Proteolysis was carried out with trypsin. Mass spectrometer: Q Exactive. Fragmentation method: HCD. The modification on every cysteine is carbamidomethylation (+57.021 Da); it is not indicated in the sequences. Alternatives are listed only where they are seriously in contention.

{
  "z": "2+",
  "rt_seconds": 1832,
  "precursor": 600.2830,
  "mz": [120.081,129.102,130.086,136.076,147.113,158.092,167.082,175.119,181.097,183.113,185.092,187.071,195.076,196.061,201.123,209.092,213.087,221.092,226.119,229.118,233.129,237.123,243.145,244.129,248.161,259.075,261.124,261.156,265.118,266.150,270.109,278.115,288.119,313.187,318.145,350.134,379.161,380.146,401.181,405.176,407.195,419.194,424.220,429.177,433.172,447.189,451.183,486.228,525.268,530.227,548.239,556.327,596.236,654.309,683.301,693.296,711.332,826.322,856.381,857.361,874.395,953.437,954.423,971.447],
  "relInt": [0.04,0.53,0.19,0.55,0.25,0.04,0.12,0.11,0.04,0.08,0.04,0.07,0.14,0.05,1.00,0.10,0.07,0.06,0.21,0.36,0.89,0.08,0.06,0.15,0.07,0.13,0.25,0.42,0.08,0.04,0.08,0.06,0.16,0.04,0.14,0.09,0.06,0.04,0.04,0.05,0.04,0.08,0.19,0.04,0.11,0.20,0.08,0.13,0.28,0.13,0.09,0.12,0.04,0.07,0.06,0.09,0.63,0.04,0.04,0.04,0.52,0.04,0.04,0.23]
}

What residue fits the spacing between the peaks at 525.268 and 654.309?
The spacing comes out at 129.041. That corresponds to glutamate (E), residue mass 129.043.

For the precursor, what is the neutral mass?
Neutral mass: 1198.551 Da; formula: (m/z − 1.00728) × 2.

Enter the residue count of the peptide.
Number of residues: 10.

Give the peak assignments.
y1+ +K = 147.113; y2+ +N = 261.156; y3+ +Y = 424.220; y4+ +T = 525.268; y5+ +E = 654.309; y6+ +G = 711.332; y7+ +Y = 874.395; y8+ +P = 971.447; y8++ = 486.228; b2+ +VE = 229.118; y1-H2O+ = 129.102; y1-NH3+ = 130.086; y2-H2O+ = 243.145; y2-NH3+ = 244.129; y3-NH3+ = 407.195; y7-H2O+ = 856.381; y7-NH3+ = 857.361; y8-H2O+ = 953.437; y8-NH3+ = 954.423; a2+ = 201.123; int. GE = 187.071; int. YG = 221.092; int. PY-CO = 233.129; int. TY-CO = 237.123; int. PY = 261.124; int. TY = 265.118; int. GET-H2O = 270.109; int. YN = 278.115; int. GET = 288.119; int. PYG = 318.145; int. YGE = 350.134; int. TYN = 379.161; int. EPYG = 447.189; int. YGET = 451.183; int. PYGET = 548.239; immonium Y = 136.076

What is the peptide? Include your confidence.
VEPYGETYNK, very high

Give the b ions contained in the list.
b2.

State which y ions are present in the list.
y1, y2, y3, y4, y5, y6, y7 and y8.

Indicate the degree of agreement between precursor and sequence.
A theoretical m/z of 600.2826 puts the error at +0.7 ppm.